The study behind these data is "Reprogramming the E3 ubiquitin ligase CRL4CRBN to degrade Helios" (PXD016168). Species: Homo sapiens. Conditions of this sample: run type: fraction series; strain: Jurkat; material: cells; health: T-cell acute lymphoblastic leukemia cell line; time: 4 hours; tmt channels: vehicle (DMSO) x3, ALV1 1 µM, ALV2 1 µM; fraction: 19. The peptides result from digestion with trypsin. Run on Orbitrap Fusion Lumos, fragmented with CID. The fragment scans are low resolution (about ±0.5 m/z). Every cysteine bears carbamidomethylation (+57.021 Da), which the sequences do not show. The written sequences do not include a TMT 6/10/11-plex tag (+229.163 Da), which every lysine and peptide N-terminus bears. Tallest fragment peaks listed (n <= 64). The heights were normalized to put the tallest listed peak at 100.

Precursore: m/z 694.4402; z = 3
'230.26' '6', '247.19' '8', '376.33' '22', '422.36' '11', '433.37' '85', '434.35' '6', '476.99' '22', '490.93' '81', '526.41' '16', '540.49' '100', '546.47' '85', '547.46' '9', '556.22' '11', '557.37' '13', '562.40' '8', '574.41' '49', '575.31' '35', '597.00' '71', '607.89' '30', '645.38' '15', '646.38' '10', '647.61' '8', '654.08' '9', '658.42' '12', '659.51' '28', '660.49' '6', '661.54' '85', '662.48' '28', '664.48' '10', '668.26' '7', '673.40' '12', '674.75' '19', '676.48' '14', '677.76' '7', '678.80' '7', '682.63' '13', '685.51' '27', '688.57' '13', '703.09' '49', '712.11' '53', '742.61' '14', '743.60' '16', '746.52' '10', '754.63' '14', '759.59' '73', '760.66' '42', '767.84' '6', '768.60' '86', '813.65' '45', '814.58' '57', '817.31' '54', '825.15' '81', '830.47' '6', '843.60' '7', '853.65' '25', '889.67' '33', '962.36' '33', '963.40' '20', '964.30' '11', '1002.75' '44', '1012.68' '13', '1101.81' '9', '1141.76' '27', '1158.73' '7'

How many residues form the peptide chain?
Number of residues: 12.

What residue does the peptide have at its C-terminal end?
Lysine, i.e. K.

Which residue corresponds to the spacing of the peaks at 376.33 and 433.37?
Between the peaks lies a gap of 57.04, matching glycine (G), for which the residue mass is 57.02.

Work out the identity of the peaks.
376.33: y1+ +K, 433.37: y2+ +G, 546.47: y3+ +I, 659.51: y4+ +L, 889.67: y6+ +ET, 1002.75: y7+ +I, 1101.81: y8+ +V, 843.60: b3+ +KQQ, 422.36: b3++, 490.93: b4++ +H, 540.49: b5++ +V, 597.00: b6++ +I, 661.54: b7++ +E, 712.11: b8++ +T, 768.60: b9++ +L, 825.15: b10++ +I, 853.65: b11++ +G, 742.61: y5-H2O+, 743.60: y5-NH3+, 703.09: b8-H2O++, 759.59: b9-H2O++, 688.57: precursor-H2O+++, 434.35: y2+ 13C, 547.46: y3+ 13C, 660.49: y4+ 13C

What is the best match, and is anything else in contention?
KQQHVIETLIGK
Confidence: confident

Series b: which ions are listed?
b3, b4, b5, b6, b7, b8, b9, b10 and b11.

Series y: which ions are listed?
y1, y2, y3, y4, y6, y7 and y8.

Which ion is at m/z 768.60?
m/z 768.60 corresponds to b9++, i.e. the first 9 residues (KQQHVIETL), charge 2+.